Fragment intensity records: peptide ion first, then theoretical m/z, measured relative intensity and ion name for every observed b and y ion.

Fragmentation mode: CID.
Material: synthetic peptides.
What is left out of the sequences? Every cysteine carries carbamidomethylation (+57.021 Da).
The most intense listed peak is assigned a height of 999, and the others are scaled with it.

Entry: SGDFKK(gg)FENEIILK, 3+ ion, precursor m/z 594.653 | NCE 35
243.686 20 y4 2+
260.088 310 b3
373.281 140 y3
389.198 60 b6 2+
407.156 50 b4
429.750 40 y7 2+
462.732 120 b7 2+
486.365 180 y4
503.284 80 y8 2+
527.254 250 b8 2+
535.251 40 b5
584.275 90 b9 2+
615.408 160 y5
624.353 90 y9 2+
648.796 130 b10 2+
688.401 250 y10 2+
705.338 140 b11 2+
729.451 529 y6
761.880 999 b12 2+
777.389 90 b6
818.422 230 b13 2+
819.448 440 y12 2+
847.959 200 y13 2+
858.493 290 y7
924.457 50 b7
1005.562 70 y8
1053.500 30 b8
1247.699 10 y9

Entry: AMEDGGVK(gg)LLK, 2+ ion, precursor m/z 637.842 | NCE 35
203.085 140 b2
260.197 90 y2
332.127 110 b3
357.747 30 y5 2+
373.281 190 y3
386.258 40 y6 2+
414.769 50 y7 2+
447.154 120 b4
451.705 20 b8 2+
472.282 130 y8 2+
504.176 160 b5
508.247 40 b9 2+
536.803 999 y9 2+
561.197 50 b6
564.790 50 b10 2+
602.324 330 y10 2+
615.419 589 y4
660.266 70 b7
714.487 100 y5
771.509 410 y6
828.530 330 y7
902.404 140 b8
943.557 819 y8
1015.488 130 b9
1072.600 380 y9
1128.572 240 b10

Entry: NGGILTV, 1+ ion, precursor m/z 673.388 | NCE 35
219.134 10 y2
229.093 270 b3
332.218 60 y3
342.177 619 b4
445.302 30 y4
455.261 609 b5
502.324 20 y5
556.309 999 b6
559.345 30 y6

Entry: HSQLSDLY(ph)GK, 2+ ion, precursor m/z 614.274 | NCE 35
204.134 110 y2
225.098 320 b2
338.141 20 y5 2+
353.157 250 b3
381.657 30 y6 2+
391.196 30 b7 2+
438.199 90 y7 2+
447.164 390 y3
466.241 330 b4
502.228 50 y8 2+
512.710 70 b8 2+
541.221 360 b9 2+
545.744 80 y9 2+
553.273 160 b5
560.248 999 y4
668.300 500 b6
675.275 230 y5
762.307 719 y6
781.384 270 b7
875.391 549 y7
1003.450 70 y8
1024.414 270 b8
1081.435 190 b9
1090.482 739 y9

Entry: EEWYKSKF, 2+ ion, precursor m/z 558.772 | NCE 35
166.086 200 y1
255.158 10 y4 2+
259.092 200 b2
294.181 80 y2
336.689 20 y5 2+
368.669 20 b5 2+
381.213 210 y3
412.185 100 b6 2+
429.729 370 y6 2+
445.172 150 b3
476.232 999 b7 2+
494.250 130 y7 2+
509.308 350 y4
608.235 60 b4
672.372 410 y5
736.330 40 b5
823.362 70 b6
858.451 519 y6
951.457 290 b7
987.493 10 y7

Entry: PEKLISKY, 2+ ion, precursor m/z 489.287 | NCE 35
182.081 230 y1
227.103 110 b2
234.644 10 b4 2+
310.176 90 y2
312.192 70 y5 2+
355.198 90 b3
376.239 80 y6 2+
397.208 110 y3
398.750 999 b7 2+
440.761 60 y7 2+
468.282 300 b4
510.292 120 y4
581.366 170 b5
623.376 150 y5
668.398 140 b6
751.471 220 y6
796.493 190 b7
880.514 50 y7